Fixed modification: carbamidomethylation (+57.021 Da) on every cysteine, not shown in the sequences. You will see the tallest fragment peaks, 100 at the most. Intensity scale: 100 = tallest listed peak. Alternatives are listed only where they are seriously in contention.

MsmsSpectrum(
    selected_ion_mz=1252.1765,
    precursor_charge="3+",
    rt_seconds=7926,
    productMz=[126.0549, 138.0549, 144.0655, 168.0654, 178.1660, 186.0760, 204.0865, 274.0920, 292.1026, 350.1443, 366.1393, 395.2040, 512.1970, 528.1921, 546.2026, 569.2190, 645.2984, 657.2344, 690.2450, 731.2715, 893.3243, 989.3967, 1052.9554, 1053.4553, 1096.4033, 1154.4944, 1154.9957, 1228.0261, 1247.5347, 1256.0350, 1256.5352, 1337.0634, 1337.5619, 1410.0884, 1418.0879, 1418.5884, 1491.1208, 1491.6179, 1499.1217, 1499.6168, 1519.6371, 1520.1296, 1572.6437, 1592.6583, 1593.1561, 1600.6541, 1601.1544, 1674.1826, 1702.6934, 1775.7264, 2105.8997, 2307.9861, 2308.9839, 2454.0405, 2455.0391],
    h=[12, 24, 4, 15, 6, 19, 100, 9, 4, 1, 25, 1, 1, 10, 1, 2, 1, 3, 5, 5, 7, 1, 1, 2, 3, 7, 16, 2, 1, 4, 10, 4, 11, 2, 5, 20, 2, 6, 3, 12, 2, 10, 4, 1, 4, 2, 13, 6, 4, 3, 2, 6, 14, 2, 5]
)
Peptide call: no peptide assigned

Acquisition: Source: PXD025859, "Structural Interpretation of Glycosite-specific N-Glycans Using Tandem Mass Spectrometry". Sample details: organism: Mus musculus; material: brain; treatment: untreated; extract: C18 desalting, MAX then HILIC glycopeptide enrichment. The peptides result from digestion with trypsin. The fragmentation method was HCD, and the measurements were made on Orbitrap Fusion Lumos.